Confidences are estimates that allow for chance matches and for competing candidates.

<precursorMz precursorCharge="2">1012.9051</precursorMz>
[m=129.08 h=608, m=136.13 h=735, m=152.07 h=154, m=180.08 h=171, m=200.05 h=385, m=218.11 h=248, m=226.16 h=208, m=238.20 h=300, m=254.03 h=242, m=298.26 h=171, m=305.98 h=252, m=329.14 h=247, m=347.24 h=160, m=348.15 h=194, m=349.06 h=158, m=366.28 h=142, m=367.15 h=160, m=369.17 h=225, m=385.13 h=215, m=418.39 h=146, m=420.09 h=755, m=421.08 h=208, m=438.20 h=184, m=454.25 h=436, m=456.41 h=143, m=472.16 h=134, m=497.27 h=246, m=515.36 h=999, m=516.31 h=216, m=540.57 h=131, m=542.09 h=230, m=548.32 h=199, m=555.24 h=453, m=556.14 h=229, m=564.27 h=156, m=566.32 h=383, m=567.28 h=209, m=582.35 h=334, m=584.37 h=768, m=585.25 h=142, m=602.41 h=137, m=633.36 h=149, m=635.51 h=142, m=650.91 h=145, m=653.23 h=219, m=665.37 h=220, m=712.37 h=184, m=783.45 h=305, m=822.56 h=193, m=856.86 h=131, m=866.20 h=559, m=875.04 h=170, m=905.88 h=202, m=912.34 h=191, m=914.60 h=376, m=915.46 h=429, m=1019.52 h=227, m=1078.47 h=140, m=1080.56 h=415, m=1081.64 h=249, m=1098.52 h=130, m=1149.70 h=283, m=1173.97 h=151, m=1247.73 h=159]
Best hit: S(+79.97)PSEAKS(+79.97)PAEAKS(+79.97)PAEAK (confidence 95%); alternatively SPS(+79.97)EAKS(+79.97)PAEAKS(+79.97)PAEAK (confidence 5%)
Same sequence; the site is what is uncertain.
Calculated mass: 2023.7942 Da; Mass error: +0.7 ppm; Matched intensity: 36%; Taxon: Mus musculus; Neutral mass: 2023.796 Da; Stretches of unproven order: S1-S13, A17-K18
Annotated peaks (top candidate):
ion	m/z
y1-H2O	129.08
y2-H2O	200.05
y2	218.11
b3-H3PO4	254.03
y3	347.24
y4	418.39
b5-H3PO4	454.25
y5	515.36
y5 13C	516.31
b6-H3PO4	582.35
y6-H3PO4	584.37
y6-H3PO4 13C	585.25
y6-NH3	665.37
y7-H3PO4	712.37
y8-H3PO4	783.45
y9-H3PO4	912.34
y11-H3PO4	1080.56
y12-H3PO4	1247.73

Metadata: Organism: Mus musculus. Analysis was carried out on Orbitrap Fusion Lumos. MS2 resolution: low (0.5 m/z tolerance).